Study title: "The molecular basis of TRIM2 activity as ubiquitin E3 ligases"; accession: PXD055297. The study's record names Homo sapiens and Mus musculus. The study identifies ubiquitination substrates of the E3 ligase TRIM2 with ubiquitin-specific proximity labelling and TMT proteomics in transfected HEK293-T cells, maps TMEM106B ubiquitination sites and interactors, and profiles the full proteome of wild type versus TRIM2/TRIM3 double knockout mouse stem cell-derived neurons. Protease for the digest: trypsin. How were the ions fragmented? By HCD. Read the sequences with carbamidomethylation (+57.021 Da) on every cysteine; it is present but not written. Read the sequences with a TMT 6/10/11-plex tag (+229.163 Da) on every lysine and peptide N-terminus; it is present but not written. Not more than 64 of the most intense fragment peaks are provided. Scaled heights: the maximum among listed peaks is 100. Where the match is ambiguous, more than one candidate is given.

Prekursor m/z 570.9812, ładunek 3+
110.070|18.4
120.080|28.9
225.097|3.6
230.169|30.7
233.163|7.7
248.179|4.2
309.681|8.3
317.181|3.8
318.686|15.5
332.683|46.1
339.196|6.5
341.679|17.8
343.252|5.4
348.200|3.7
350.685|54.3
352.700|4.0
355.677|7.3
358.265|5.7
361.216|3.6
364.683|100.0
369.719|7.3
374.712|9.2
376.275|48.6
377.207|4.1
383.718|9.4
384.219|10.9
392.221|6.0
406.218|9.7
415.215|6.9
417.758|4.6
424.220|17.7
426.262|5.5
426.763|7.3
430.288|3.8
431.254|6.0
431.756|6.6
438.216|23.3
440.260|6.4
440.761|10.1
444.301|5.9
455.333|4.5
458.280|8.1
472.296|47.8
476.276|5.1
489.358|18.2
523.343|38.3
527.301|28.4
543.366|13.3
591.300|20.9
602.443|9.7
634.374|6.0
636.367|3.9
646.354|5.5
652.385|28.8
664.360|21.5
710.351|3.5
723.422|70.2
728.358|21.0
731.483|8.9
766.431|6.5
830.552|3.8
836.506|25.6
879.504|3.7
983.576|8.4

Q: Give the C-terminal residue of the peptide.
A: K, lysine.

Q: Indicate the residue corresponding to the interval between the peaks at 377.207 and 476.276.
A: The difference is 99.069, which corresponds to valine (V), residue mass 99.068.

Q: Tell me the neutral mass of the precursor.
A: The expression (m/z − 1.00728) × 3 evaluates to 1709.922 Da.

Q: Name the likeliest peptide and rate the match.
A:
#1 M(+15.99)VN(+0.98)HFIAEFK: 99%

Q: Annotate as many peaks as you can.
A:
immonium H: 110.070
immonium F: 120.080
cleaved tag: 230.169
b4-18^2: 355.677
y1-18: 358.265
b4^2: 364.683
y1: 376.275
b1: 377.207
b5^2: 438.216
b2: 476.276
y2: 523.343
b3-64: 527.301
b3: 591.300
y3-18: 634.374
y3: 652.385
b4-64: 664.360
b4-18: 710.351
y4: 723.422
b4: 728.358
y5: 836.506
y6: 983.576

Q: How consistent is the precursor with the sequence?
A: Error in ppm: +0.1 (calculated m/z 570.9812).